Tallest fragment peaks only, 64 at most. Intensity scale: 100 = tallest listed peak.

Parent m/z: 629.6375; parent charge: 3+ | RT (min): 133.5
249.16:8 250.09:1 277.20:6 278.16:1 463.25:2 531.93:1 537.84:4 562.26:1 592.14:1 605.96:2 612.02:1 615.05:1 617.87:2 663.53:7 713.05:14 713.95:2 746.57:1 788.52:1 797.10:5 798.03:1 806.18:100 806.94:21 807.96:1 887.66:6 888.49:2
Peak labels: 663.53: y(11)++ | 713.05: y(12)++ +V | 806.18: y(13)++ +W | 537.84: y(13)+++ | 887.66: y(14)++ +Y | 277.20: b(2) +LY | 463.25: b(3) +W | 797.10: y(13)-H2O++ | 249.16: a(2)
Likeliest peptide: LYWVDAYFDKIEHST - very likely
Modified residues: none
Mass error: +1.1 ppm
Matched intensity: 78%
Source protein: Low-density lipoprotein receptor-related protein 2 (LRP2, P98164)
Residues: 884-898
Species: Homo sapiens
Precursor neutral mass: 1885.891 Da
Termini: one end was not made by the enzyme

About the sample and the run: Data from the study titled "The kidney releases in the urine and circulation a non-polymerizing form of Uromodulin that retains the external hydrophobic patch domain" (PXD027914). The origin of the sample is Homo sapiens. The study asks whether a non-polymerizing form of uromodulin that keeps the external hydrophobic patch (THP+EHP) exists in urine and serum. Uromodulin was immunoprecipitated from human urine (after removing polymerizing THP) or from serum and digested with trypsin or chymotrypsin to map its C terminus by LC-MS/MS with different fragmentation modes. Sample details: method: Orbitrap Fusion Lumos, trypsin digest, CID. The protease used was trypsin. Fragmentation: CID. MS2 resolution: low (0.5 m/z tolerance).